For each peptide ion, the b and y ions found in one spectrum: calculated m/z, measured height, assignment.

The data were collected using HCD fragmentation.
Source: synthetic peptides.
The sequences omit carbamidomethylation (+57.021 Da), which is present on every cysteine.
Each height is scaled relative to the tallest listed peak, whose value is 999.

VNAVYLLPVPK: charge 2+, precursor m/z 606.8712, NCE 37
147.113/50[y1+]  214.119/739[b2+]  244.166/999[y2+]  285.156/649[b3+]  343.234/30[y3+]
384.224/20[b4+]  440.287/470[y4+]  553.371/140[y5+]  666.455/80[y6+]  829.518/240[y7+]
928.587/50[y8+]  999.624/50[y9+]

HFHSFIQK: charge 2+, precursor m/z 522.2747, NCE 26
147.113/380[y1+]  275.171/150[y2+]  285.135/689[b2+]  385.193/30[b6++]  388.255/50[y3+]
422.194/40[b3+]  449.222/190[b7++]  453.745/190[y7++]  535.324/40[y4+]  622.356/120[y5+]
656.294/80[b5+]  759.415/999[y6+]  769.378/240[b6+]  897.437/200[b7+]  906.483/300[y7+]

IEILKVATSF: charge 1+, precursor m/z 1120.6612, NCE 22
243.134/40[b2+]  356.218/200[b3+]  469.302/270[b4+]  597.397/230[b5+]  652.366/180[y6+]
696.465/999[b6+]  765.451/80[y7+]  767.503/729[b7+]  868.550/699[b8+]  878.535/90[y8+]
955.582/729[b9+]

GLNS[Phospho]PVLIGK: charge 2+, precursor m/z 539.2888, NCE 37
147.113/200[y1+]  171.113/200[b2+]  204.134/999[y2+]  285.156/20[b3+]  313.715/70[y6++]
317.218/490[y3+]  430.302/440[y4+]  452.154/10[b4+]  529.371/130[y5+]  626.424/400[y6+]
907.465/30[y8+]

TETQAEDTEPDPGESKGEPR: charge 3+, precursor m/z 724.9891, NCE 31
175.119/30[y1+]  231.098/430[b2+]  272.172/450[y2+]  332.145/70[b3+]  337.185/20[y6++]
458.236/110[y4+]  460.204/30[b4+]  478.743/999[y9++]  531.241/60[b5+]  536.257/30[y10++]
584.783/420[y11++]  586.331/40[y5+]  649.305/40[y12++]  660.284/20[b6+]  673.363/130[y6+]
699.828/110[y13++]  757.342/130[y14++]  775.310/30[b7+]  802.405/30[y7+]  821.863/160[y15++]
857.382/220[y16++]  858.366/90[b16++]  859.427/60[y8+]  921.411/40[y17++]  956.480/749[y9+]
971.935/70[y18++]  1071.506/40[y10+]  1168.559/330[y11+]  1297.602/20[y12+]  1371.555/10[b13+]
1398.650/20[y13+]  1513.677/10[y14+]

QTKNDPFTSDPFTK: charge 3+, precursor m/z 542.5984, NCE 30
147.113/160[y1+]  230.114/40[b2+]  246.644/30[y4++]  248.160/120[y2+]  294.143/50[b5++]
342.669/70[b6++]  395.229/30[y3+]  398.198/50[y7++]  416.203/30[b7++]  466.727/30[b8++]
472.251/20[b4+]  492.282/919[y4+]  587.278/170[b5+]  607.309/130[y5+]  684.331/90[b6+]
694.341/529[y6+]  698.841/20[y12++]  749.365/50[y13++]  795.388/999[y7+]  831.400/50[b7+]
942.457/140[y8+]  1039.510/80[y9+]

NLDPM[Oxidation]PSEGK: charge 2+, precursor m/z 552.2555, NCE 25
204.134/50[y2+]  228.134/749[b2+]  333.177/10[y3+]  343.161/280[b3+]  381.179/300[y7++]
438.692/100[y8++]  495.234/30[y9++]  517.262/160[y5+]  587.249/20[b5+]  664.297/30[y6+]
761.350/999[y7+]  876.377/649[y8+]  900.377/10[b8+]

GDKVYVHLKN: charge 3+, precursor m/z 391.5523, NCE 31
133.061/480[y1+]  173.056/220[b2+]  256.153/330[y4++]  261.156/480[y2+]  301.151/110[b3+]
305.687/90[y5++]  374.240/310[y3+]  387.219/210[y6++]  400.208/999[b7++]  436.753/150[y7++]
456.751/60[b8++]  500.801/80[y8++]  511.299/519[y4+]  563.282/440[b5+]  610.367/250[y5+]
662.351/210[b6+]  773.430/140[y6+]  799.410/130[b7+]

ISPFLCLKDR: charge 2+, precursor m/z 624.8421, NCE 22
175.119/30[y1+]  201.123/50[b2+]  290.146/10[y2+]  524.784/999[y8++]  558.329/20[b5+]
568.300/190[y9++]  691.356/40[y5+]  804.440/30[y6+]  951.508/10[y7+]  1048.561/70[y8+]
1074.565/20[b9+]

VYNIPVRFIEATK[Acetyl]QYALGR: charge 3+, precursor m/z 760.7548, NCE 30
175.119/20[y1+]  232.140/60[y2+]  263.139/130[b2+]  345.224/30[y3+]  377.182/330[b3+]
416.262/70[y4+]  439.248/30[y7++]  490.266/50[b4+]  579.325/130[y5+]  707.383/180[y6+]
877.489/70[y7+]  895.999/999[y15++]  952.541/120[y16++]  978.537/60[y8+]  1009.563/450[y17++]
1049.574/50[y9+]  1091.094/70[y18++]  1102.641/20[b9+]  1178.616/40[y10+]  1231.683/40[b10+]
1302.720/30[b11+]  1403.768/30[b12+]

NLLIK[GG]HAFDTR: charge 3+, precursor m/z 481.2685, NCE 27
175.119/20[y1+]  228.134/190[b2+]  276.167/470[y2+]  341.218/90[b3+]  373.683/30[y6++]
391.194/30[y3+]  494.752/250[y7++]  538.262/50[y4+]  551.294/400[y8++]  583.819/10[b9++]
607.836/999[y9++]  609.299/110[y5+]  664.378/110[y10++]  746.358/170[y6+]  988.496/40[y7+]

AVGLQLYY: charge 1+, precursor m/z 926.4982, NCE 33
171.113/676[b2+]  182.081/84[y1+]  228.134/999[b3+]  341.218/661[b4+]  345.145/338[y2+]
458.229/42[y3+]  469.277/760[b5+]  582.361/506[b6+]  586.287/56[y4+]  745.424/84[b7+]